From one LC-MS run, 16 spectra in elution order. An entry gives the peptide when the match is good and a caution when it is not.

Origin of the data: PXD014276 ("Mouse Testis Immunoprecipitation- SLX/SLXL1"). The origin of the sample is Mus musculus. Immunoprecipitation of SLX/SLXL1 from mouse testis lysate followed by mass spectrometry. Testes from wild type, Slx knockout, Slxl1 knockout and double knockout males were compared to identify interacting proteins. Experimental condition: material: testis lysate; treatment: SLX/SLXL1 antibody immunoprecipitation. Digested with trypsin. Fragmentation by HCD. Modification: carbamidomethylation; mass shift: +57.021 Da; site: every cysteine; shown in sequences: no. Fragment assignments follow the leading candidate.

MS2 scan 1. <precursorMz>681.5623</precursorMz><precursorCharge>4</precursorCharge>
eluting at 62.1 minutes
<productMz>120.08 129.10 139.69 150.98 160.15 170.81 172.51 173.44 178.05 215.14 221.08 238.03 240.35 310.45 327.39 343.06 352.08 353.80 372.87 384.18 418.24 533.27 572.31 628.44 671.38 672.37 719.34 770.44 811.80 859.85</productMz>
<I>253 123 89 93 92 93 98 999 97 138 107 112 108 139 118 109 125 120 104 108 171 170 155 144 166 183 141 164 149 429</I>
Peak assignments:
mz,ion
418.24,y4
533.27,y5
719.34,y7
859.85,y16²⁺
572.31,b5
671.38,b6
770.44,b7
120.08,Imm-F
Best match: TKVNEVVFSPGESHCATCGEDGSVR at M+1
Match probability: 90%
Lower-ranked matches: nothing close
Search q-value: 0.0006; Order not fixed by the main ion series: T1-E5, F8-S9, P10-C18, G19-E20, G22-R25

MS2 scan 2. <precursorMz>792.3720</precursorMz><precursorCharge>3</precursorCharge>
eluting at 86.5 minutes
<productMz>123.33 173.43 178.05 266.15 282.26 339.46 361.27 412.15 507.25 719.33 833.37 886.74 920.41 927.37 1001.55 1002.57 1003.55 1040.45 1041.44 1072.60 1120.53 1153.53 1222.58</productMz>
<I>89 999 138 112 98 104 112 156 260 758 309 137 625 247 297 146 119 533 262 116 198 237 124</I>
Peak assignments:
mz,ion
507.25,y5
719.33,y7
833.37,y8
920.41,y9
1120.53,y11
927.37,b9
1040.45,b10
1153.53,b11
Best match: ATTSHPCGDLLTSLSNPDSSTGR at M+1
Match probability: 90%
Lower-ranked matches: nothing close
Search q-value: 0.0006; Order not fixed by the main ion series: A1-D9, S13-L14, P17-D18, S19-R23

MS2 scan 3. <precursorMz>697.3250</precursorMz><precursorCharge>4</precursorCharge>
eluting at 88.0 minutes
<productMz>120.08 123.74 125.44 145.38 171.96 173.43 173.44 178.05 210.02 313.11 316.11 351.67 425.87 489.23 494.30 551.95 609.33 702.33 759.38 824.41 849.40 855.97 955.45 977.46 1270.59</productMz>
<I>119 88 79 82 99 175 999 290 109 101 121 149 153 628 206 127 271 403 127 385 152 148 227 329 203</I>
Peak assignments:
mz,ion
494.30,y4
609.33,y5
824.41,y7
955.45,y8
1270.59,y11
702.33,b7
351.67,b7²⁺
849.40,b8
977.46,b9
489.23,b9²⁺
425.87,b12³⁺
120.08,Imm-F
Best match: HSTPHAAFQPNSQIGEEMSQN[Deamidated]SFIK
Match probability: 90%
Lower-ranked matches: nothing close
Mass error: -2.0 ppm; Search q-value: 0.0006; Order not fixed by the main ion series: H1-A7, P10-S12, Q13-I14, G15-E17, S19-Q20, S22-K25

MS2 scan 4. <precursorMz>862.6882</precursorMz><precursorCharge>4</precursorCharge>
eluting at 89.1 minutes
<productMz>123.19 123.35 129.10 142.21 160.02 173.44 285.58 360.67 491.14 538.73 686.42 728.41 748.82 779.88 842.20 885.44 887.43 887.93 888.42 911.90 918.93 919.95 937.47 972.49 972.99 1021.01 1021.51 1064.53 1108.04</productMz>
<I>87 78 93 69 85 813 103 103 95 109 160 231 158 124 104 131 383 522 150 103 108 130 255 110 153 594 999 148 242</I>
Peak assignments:
mz,ion
728.41,y8
779.88,y15²⁺
887.43,y17²⁺
972.49,y19²⁺
1021.01,y20²⁺
1064.53,y21²⁺
1108.04,y22²⁺
686.42,b6
887.93,y17²⁺+i
972.99,y19²⁺+i
1021.51,y20²⁺+i
Best match: LSKPFLPFSSQSSPAVSQSQESQRDPVAAGTGR at M+1
Match probability: 90%
Lower-ranked matches: nothing close
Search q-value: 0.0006; Order not fixed by the main ion series: L1-L6, P7-Q11, A15-V16, S17-Q18, S19-D25, P26-R33

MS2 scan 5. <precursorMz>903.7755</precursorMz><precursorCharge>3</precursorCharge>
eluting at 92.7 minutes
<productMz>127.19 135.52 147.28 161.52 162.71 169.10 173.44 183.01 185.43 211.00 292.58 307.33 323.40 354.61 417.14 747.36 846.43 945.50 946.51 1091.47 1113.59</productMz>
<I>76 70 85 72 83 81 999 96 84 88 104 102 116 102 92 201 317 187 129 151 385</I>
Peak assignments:
mz,ion
747.36,y8
846.43,y9
945.50,y10
1113.59,y12
1091.47,b10-H2O
Best match: QYLASQEDSSVVSSNPAVVNGEVGGSK at M+1
Match probability: 60%
Lower-ranked matches: nothing close

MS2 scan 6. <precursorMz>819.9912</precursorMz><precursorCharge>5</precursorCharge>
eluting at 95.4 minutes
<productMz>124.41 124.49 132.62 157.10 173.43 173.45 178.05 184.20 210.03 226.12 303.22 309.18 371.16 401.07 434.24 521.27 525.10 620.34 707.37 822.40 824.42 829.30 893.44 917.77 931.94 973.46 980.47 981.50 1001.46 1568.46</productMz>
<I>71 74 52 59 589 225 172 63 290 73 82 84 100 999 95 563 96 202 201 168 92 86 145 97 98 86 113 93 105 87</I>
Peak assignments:
mz,ion
434.24,y4
521.27,y5
620.34,y6
707.37,y7
822.40,y8
893.44,y9
980.47,y10
226.12,b2-H2O
371.16,int(PSAD)
Best match: DKTEALN[Deamidated]GILSGGTCHEGQLEEAHLSPATPSADSVSTSAR at M+1
Match probability: 55%
Lower-ranked matches: nothing close

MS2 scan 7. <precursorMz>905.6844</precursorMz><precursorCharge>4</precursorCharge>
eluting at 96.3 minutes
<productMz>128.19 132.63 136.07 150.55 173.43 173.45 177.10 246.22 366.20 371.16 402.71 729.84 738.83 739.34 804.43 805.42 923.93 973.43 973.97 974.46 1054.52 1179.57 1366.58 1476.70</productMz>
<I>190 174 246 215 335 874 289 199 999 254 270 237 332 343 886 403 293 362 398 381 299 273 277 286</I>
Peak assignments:
mz,ion
804.43,y7
402.71,y7²⁺
1054.52,y9
1476.70,b15
738.83,b15²⁺
923.93,b19²⁺
973.43,b20²⁺
729.84,b15-H2O²⁺
371.16,int(PSEG)
136.07,Imm-Y
Best match: DHGPRPPSVSSSNASPSEGVPLTGSYSYPPQSFTK at M+2
Match probability: 60%
Lower-ranked matches: nothing close

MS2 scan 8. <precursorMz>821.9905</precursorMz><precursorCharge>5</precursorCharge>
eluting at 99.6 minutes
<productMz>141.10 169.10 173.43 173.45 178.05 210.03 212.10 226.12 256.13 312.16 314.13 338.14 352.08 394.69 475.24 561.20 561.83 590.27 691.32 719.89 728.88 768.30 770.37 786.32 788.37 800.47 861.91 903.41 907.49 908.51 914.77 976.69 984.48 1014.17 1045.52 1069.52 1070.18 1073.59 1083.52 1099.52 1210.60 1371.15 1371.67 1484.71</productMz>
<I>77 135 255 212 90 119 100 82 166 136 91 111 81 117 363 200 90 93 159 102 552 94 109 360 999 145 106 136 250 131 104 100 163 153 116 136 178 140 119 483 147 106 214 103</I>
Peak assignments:
mz,ion
475.24,y4
590.27,y5
691.32,y6
788.37,y7
394.69,y7²⁺
903.41,y8
1099.52,y10
984.48,y28³⁺
1069.52,y31³⁺
561.20,b5
786.32,b7
770.37,y7-H2O
768.30,b7-H2O
141.10,int(PA-CO)
169.10,int(PA)
212.10,int(PN)
256.13,int(PAS)
312.16,int(PVD)
Best match: LCDDGPQLPASPNPTTTAHLSSHSHPSSIPVDPTDWGGR at M+1
Match probability: 90%
Lower-ranked matches: nothing close
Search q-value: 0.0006; Order not fixed by the main ion series: L1-G5, P6-Q7, P9-S11, P12-I29, P30-V31, W36-R39

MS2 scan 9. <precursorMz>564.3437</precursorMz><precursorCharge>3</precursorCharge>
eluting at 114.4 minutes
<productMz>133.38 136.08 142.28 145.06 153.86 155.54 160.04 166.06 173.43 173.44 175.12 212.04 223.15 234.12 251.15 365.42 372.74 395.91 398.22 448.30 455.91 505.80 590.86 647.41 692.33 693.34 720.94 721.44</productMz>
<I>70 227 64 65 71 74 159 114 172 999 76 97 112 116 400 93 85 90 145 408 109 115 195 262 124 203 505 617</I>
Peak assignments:
mz,ion
175.12,y1
448.30,y8²⁺
590.86,y11²⁺
647.41,y12²⁺
720.94,y13²⁺
251.15,b2
398.22,b3
223.15,a2
721.44,y13²⁺+i
Best match: LHFIIGN[Deamidated]GILRPALR
Match probability: 90%
Lower-ranked matches: nothing close
Mass error: +3.0 ppm; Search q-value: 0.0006; Order not fixed by the main ion series: L1-H2, I5-N7, G8-L14

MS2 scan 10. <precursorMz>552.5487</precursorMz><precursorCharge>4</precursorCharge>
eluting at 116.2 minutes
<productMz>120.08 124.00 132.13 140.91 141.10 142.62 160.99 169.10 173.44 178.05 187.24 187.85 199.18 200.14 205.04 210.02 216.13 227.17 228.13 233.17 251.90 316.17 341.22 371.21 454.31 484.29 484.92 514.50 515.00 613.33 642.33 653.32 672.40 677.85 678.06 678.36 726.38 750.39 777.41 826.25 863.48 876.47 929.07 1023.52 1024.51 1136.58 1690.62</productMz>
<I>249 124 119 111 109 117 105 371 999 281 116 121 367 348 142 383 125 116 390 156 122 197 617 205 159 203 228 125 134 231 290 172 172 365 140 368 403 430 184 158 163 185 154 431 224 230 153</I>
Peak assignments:
mz,ion
371.21,y3
484.29,y4
613.33,y5
750.39,y6
863.48,y7
1023.52,y8
1136.58,y9
642.33,y10²⁺
677.85,y11²⁺
726.38,y12²⁺
227.17,b2
341.22,b3
454.31,b4
216.13,y2-H2O
199.18,a2
141.10,int(PA-CO)
169.10,int(PA)
200.14,int(IN-CO)
228.13,int(IN)
316.17,int(PAF)
120.08,Imm-F
678.36,y11²⁺+i
Best match: LINLAETPAFLCLHELHSK at M+1
Match probability: 99%
Lower-ranked matches: nothing close
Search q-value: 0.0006; Order not fixed by the main ion series: A5-T7, H17-K19

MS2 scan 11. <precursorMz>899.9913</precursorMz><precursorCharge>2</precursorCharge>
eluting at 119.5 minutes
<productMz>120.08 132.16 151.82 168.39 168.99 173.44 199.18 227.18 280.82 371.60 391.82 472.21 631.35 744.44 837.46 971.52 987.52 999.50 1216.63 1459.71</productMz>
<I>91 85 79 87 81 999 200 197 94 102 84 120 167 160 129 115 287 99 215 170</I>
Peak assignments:
mz,ion
631.35,y5
744.44,y6
987.52,y8
227.18,b2
199.18,a2
Best match: ILLDQDINELQTQVR at M+1
Match probability: 90%
Lower-ranked matches: nothing close
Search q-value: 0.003; Order not fixed by the main ion series: L3-I7, N8-E9, Q11-R15

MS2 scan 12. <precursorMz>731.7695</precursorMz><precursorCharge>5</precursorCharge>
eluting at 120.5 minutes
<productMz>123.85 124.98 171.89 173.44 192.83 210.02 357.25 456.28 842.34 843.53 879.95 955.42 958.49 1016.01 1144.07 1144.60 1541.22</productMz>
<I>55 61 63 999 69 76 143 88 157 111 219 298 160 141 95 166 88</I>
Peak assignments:
mz,ion
357.25,y3
879.95,y16²⁺
1144.07,y22²⁺
842.34,b8
955.42,b9
Best match: SQHTDDSALLVSLSGLDGVSCVATRPHSSAFTPLK at M+1
Match probability: 60%
Lower-ranked matches: nothing close

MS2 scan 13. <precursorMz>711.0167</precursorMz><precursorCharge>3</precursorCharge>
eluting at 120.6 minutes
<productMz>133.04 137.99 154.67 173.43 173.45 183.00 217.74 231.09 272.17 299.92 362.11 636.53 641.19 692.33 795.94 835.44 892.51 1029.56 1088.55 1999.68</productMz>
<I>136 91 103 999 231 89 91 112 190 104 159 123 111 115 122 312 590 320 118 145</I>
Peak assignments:
mz,ion
892.51,y7
1029.56,y8
835.44,y14²⁺
362.11,b4
133.04,a1
Best match: CSGGVPSAAWQHPFLNVFR at M+1
Match probability: 60%
Lower-ranked matches: nothing close

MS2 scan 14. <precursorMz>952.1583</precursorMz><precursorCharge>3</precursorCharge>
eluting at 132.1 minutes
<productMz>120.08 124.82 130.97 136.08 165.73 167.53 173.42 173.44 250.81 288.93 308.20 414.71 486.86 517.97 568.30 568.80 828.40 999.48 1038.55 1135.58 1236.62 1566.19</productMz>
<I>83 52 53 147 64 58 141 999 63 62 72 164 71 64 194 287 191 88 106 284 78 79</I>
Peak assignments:
mz,ion
828.40,y7
414.71,y7²⁺
1038.55,y9
1135.58,y10
568.30,y10²⁺
1236.62,y11
308.20,int(PPL)
136.08,Imm-Y
568.80,y10²⁺+i
Best match: LSQSPLGSSLGQGYLETPPLPPTPTCR at M+1
Match probability: 60%
Lower-ranked matches: nothing close

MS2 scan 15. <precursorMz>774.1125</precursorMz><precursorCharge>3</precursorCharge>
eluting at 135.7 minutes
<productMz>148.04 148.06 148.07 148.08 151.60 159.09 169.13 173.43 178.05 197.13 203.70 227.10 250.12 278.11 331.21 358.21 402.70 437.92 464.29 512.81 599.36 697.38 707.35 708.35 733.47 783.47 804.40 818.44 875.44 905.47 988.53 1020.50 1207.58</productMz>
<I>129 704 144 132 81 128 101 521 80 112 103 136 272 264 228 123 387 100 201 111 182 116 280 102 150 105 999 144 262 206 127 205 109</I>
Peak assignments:
mz,ion
707.35,y6
804.40,y7
402.70,y7²⁺
875.44,y8
988.53,y9
733.47,b7
599.36,int(PPPPPL)
Best match: VLPVPLNPPPPPLLAPPASNYR at M+1
Match probability: 60%
Lower-ranked matches: nothing close

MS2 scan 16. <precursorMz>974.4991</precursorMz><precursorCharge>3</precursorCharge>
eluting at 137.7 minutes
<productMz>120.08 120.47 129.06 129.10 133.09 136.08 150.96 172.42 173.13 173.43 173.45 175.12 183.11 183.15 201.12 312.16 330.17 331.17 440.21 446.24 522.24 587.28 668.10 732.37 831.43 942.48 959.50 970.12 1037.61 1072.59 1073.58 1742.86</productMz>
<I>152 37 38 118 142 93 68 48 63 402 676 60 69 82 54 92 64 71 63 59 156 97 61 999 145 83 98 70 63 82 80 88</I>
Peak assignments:
mz,ion
522.24,y4
732.37,y6
831.43,y7
959.50,y8
1072.59,y9
201.12,b2
330.17,b3
129.10,y1-H2O
942.48,y8-NH3
183.11,b2-H2O
312.16,b3-H2O
173.13,a2
129.06,int(AG)
120.08,Imm-F
Best match: VTEVADATAGNTLLEFSQLQVPLSCQK at M+2
Match probability: 90%
Lower-ranked matches: nothing close
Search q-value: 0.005; Order not fixed by the main ion series: V1-T2, V4-Q18, P22-L23, S24-K27